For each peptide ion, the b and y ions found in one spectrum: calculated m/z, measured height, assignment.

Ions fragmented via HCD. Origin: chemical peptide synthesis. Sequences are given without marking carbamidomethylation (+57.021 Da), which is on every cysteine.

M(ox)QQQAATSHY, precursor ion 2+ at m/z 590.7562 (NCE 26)
<peaks>
    182.081 [0.090] = y1
    276.101 [1.000] = b2
    319.140 [0.260] = y2
    404.160 [0.480] = b3
    406.172 [0.350] = y3
    453.209 [0.080] = y8^2+
    500.219 [0.350] = b9^2+
    507.220 [0.720] = y4
    517.239 [0.050] = y9^2+
    532.218 [0.310] = b4
    578.257 [0.730] = y5
    603.255 [0.280] = b5
    649.294 [0.890] = y6
    674.293 [0.230] = b6
    775.340 [0.080] = b7
    777.353 [0.750] = y7
    905.411 [0.870] = y8
    1033.470 [0.180] = y9
</peaks>

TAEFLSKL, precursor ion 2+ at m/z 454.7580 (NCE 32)
<peaks>
    132.102 [0.360] = y1
    173.092 [1.000] = b2
    260.197 [0.430] = y2
    302.135 [0.260] = b3
    304.194 [0.020] = y5^2+
    347.229 [0.660] = y3
    404.234 [0.020] = y7^2+
    449.203 [0.040] = b4
    460.313 [0.360] = y4
    607.381 [0.330] = y5
    736.424 [0.410] = y6
    777.414 [0.030] = b7
    807.461 [0.120] = y7
</peaks>

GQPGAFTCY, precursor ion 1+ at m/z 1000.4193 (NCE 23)
<peaks>
    342.112 [0.020] = y2
    411.199 [0.030] = b5
    443.159 [0.020] = y3
    558.267 [0.110] = b6
    590.228 [0.050] = y4
    659.315 [0.090] = b7
    661.265 [0.010] = y5
    815.339 [1.000] = y7
    819.345 [0.080] = b8
</peaks>

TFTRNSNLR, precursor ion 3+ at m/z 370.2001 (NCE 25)
<peaks>
    175.119 [0.020] = y1
    249.123 [0.030] = b2
    288.203 [0.020] = y2
    380.215 [0.020] = y6^2+
    402.246 [0.020] = y3
    430.738 [1.000] = y7^2+
    504.273 [0.430] = y8^2+
    603.321 [0.020] = y5
</peaks>

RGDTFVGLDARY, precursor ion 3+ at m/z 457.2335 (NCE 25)
<peaks>
    182.081 [0.030] = y1
    289.140 [0.040] = b5^2+
    319.169 [0.070] = y5^2+
    329.157 [0.020] = b3
    338.182 [0.010] = y2
    338.674 [0.070] = b6^2+
    347.680 [0.040] = y6^2+
    367.185 [0.050] = b7^2+
    397.214 [0.080] = y7^2+
    409.219 [0.230] = y3
    430.204 [0.220] = b4
    524.246 [0.550] = y4
    577.273 [1.000] = b5
    594.810 [0.020] = b11^2+
    637.330 [0.110] = y5
    676.341 [0.170] = b6
    694.352 [0.740] = y6
    733.363 [0.210] = b7
    793.420 [0.060] = y7
</peaks>

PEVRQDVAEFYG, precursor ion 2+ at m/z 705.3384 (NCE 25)
<peaks>
    227.103 [0.060] = b2
    239.103 [0.530] = y2
    326.171 [0.020] = b3
    363.182 [0.040] = b6^2+
    386.171 [0.150] = y3
    412.717 [0.070] = b7^2+
    448.235 [0.120] = b8^2+
    482.272 [0.020] = b4
    512.757 [1.000] = b9^2+
    515.214 [0.020] = y4
    586.291 [0.750] = b10^2+
    667.822 [0.080] = b11^2+
    725.358 [0.070] = b6
    824.426 [0.130] = b7
    895.463 [0.130] = b8
    1024.506 [0.520] = b9
    1171.574 [0.360] = b10
    1183.574 [0.010] = y10
</peaks>

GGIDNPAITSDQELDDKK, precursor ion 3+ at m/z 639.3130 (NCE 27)
<peaks>
    115.050 [0.020] = b2
    147.113 [0.020] = y1
    228.134 [0.100] = b3
    275.208 [0.070] = y2
    343.161 [0.100] = b4
    390.235 [0.030] = y3
    457.204 [0.040] = b5
    505.262 [0.030] = y4
    539.257 [0.020] = y9^2+
    589.780 [0.080] = y10^2+
    618.346 [0.030] = y5
    646.322 [0.080] = y11^2+
    681.841 [0.080] = y12^2+
    730.367 [1.000] = y13^2+
    738.378 [0.010] = b8
    747.388 [0.020] = y6
    787.389 [0.270] = y14^2+
    844.902 [0.570] = y15^2+
    875.447 [0.030] = y7
    901.444 [0.040] = y16^2+
    990.474 [0.020] = y8
    1077.506 [0.050] = y9
    1178.554 [0.130] = y10
    1291.638 [0.040] = y11
</peaks>

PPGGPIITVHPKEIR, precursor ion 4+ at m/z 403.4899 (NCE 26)
<peaks>
    175.119 [0.030] = y1
    252.134 [0.010] = b3
    288.203 [0.180] = y2
    309.156 [0.730] = b4
    321.700 [0.070] = y5^2+
    327.194 [0.040] = y8^3+
    364.889 [0.030] = y9^3+
    390.230 [0.480] = y6^2+
    406.208 [0.350] = b5
    417.246 [0.020] = y3
    439.764 [0.130] = y7^2+
    490.288 [1.000] = y8^2+
    505.300 [0.020] = y14^3+
    519.293 [0.760] = b6
    545.341 [0.040] = y4
    546.830 [0.720] = y9^2+
    603.372 [0.040] = y10^2+
    632.377 [0.060] = b7
    642.393 [0.670] = y5
    779.452 [0.130] = y6
    878.521 [0.020] = y7
    979.568 [0.010] = y8
</peaks>

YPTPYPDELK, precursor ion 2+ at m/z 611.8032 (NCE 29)
<peaks>
    147.113 [0.090] = y1
    260.197 [0.150] = y2
    261.123 [0.330] = b2
    362.171 [0.250] = b3
    382.695 [0.020] = y6^2+
    389.239 [0.050] = y3
    431.221 [0.290] = y7^2+
    459.224 [0.020] = b4
    481.745 [0.150] = y8^2+
    504.266 [0.010] = y4
    530.271 [0.200] = y9^2+
    601.319 [0.430] = y5
    622.287 [0.030] = b5
    764.383 [0.140] = y6
    834.367 [0.040] = b7
    861.435 [1.000] = y7
    962.483 [0.360] = y8
    1059.536 [0.070] = y9
    1076.494 [0.020] = b9
</peaks>

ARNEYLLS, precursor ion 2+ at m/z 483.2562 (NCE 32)
<peaks>
    106.050 [0.120] = y1
    219.134 [0.150] = y2
    228.146 [0.010] = b2
    236.119 [0.010] = b4^2+
    317.651 [0.020] = b5^2+
    342.188 [0.020] = b3
    374.193 [0.010] = b6^2+
    471.231 [0.230] = b4
    634.294 [0.570] = b5
    747.378 [1.000] = b6
    860.462 [0.090] = b7
</peaks>

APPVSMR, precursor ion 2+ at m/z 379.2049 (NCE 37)
<peaks>
    169.097 [0.140] = b2
    175.119 [0.390] = y1
    266.150 [0.050] = b3
    295.160 [0.100] = y5^2+
    306.159 [0.030] = y2
    343.686 [0.040] = y6^2+
    393.191 [0.160] = y3
    492.260 [0.150] = y4
    589.313 [1.000] = y5
    686.365 [0.010] = y6
</peaks>

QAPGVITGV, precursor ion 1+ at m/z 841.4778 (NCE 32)
<peaks>
    175.108 [0.030] = y2
    200.103 [0.210] = b2
    276.155 [0.090] = y3
    354.177 [0.050] = b4
    389.239 [0.090] = y4
    453.246 [0.170] = b5
    566.330 [0.120] = b6
    642.382 [1.000] = y7
    667.377 [0.060] = b7
    724.399 [0.050] = b8
</peaks>

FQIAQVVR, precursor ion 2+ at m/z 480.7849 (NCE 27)
<peaks>
    175.119 [0.050] = y1
    274.187 [0.040] = y2
    276.134 [0.650] = b2
    373.256 [0.050] = y3
    389.218 [0.060] = b3
    407.251 [0.020] = y7^2+
    501.314 [0.110] = y4
    572.352 [0.510] = y5
    685.436 [1.000] = y6
    813.494 [0.040] = y7
</peaks>

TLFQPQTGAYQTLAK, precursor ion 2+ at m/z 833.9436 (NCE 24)
<peaks>
    147.113 [0.020] = y1
    215.139 [0.280] = b2
    218.150 [0.040] = y2
    331.234 [0.020] = y3
    362.207 [0.190] = b3
    432.282 [0.030] = y4
    490.266 [0.240] = b4
    560.340 [0.030] = y5
    589.314 [0.430] = y11^2+
    653.344 [0.090] = y12^2+
    715.377 [0.020] = b6
    723.404 [0.040] = y6
    726.878 [0.080] = y13^2+
    794.441 [0.020] = y7
    816.425 [0.020] = b7
    851.462 [0.100] = y8
    952.510 [0.070] = y9
    1080.568 [0.030] = y10
    1177.621 [1.000] = y11
    1305.680 [0.040] = y12
    1452.748 [0.020] = y13
</peaks>